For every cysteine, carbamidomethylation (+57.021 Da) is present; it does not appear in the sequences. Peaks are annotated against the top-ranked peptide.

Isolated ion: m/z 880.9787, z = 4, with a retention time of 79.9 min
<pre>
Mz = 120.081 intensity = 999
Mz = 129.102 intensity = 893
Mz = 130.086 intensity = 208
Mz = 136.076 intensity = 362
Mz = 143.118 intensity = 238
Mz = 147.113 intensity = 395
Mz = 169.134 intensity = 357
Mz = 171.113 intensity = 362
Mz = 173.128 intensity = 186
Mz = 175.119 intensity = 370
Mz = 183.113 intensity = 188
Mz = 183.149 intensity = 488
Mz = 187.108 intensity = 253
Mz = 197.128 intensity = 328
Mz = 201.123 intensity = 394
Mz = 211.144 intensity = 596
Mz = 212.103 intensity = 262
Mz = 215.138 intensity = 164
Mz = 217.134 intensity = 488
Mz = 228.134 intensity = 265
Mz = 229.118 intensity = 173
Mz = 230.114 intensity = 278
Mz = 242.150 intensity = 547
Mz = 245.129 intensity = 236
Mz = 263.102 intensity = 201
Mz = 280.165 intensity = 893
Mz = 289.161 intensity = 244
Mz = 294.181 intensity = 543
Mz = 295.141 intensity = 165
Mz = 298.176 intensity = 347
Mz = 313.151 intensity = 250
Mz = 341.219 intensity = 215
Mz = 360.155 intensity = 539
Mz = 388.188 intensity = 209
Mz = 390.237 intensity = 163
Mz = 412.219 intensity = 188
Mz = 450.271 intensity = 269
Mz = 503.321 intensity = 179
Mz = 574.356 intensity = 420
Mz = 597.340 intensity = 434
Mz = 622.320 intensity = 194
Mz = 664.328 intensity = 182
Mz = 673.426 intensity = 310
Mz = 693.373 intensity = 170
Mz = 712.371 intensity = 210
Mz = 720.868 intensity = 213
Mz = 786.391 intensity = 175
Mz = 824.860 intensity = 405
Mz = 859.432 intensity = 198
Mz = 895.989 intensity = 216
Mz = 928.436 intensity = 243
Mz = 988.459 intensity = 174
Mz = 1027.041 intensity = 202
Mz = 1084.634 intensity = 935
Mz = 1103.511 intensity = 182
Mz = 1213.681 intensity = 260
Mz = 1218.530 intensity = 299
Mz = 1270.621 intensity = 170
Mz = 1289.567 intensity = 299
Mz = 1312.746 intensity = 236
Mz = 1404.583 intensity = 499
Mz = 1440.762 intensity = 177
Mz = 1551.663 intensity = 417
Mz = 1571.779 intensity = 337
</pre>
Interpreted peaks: 147.113 = y1+ +K; 390.237 = y3+ +KD; 503.321 = y4+ +L; 574.356 = y5+ +A; 673.426 = y6+ +V; 1084.634 = y10+; 1213.681 = y11+ +E; 1312.746 = y12+ +V; 171.113 = b2+ +IG; 664.328 = b12++; 720.868 = b13++ +L; 1571.779 = b14+ +M; 786.391 = b14++; 129.102 = y1-H2O+; 130.086 = y1-NH3+; 187.108 = y3-NH3++; 143.118 = a2+; 280.165 = int(PVT-H2O); 295.141 = int(PNT-H2O); 298.176 = int(PVT); 313.151 = int(PNT); 341.219 = int(VIQ); 412.219 = int(PNTV); 120.081 = imm. F
Candidate sequences:
- IGMTQIFNEVGHLMPVTVIQVEPNTVVALKDK (prob. 90%)
Theoretical neutral mass: 3519.8833 Da; Share of listed intensity explained: 42%; Cleavages seen: 12 of 31; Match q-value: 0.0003; Source protein: Large ribosomal subunit protein uL3 (rplC, Q73PN1); Position in protein: 9-40; Taxon: Treponema denticola; Precursor neutral mass: 3519.886 Da

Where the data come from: Sample species: Treponema denticola ATCC 35405. Sample details: strain: ATCC 35405. The peptides result from digestion with trypsin. Acquisition instrument: Q Exactive.